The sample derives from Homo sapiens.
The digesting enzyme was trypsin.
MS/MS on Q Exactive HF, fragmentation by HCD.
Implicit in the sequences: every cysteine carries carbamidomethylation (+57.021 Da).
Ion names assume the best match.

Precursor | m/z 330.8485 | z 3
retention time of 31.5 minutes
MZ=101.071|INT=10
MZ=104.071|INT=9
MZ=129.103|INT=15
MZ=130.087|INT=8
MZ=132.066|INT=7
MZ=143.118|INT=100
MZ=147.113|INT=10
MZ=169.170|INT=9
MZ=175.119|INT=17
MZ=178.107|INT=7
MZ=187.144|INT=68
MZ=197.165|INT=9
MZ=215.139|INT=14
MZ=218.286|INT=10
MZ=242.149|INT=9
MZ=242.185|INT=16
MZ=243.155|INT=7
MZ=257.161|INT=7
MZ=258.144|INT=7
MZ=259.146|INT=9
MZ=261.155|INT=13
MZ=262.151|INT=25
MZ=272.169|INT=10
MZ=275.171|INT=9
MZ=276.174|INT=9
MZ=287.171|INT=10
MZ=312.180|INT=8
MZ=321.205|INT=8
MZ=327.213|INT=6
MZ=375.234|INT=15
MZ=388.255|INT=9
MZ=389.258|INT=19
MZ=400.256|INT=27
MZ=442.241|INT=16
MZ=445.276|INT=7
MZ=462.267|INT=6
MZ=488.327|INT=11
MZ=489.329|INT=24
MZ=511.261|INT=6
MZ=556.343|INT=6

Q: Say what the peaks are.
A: 175.119 (y1 +R), 262.151 (y2 +S), 375.234 (y3 +L), 462.267 (y4 +S), 327.213 (b3 +RLG), 442.241 (b4 +D), 511.261 (b5-H2O)

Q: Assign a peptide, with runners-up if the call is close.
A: RLGDSSLSR [0.99]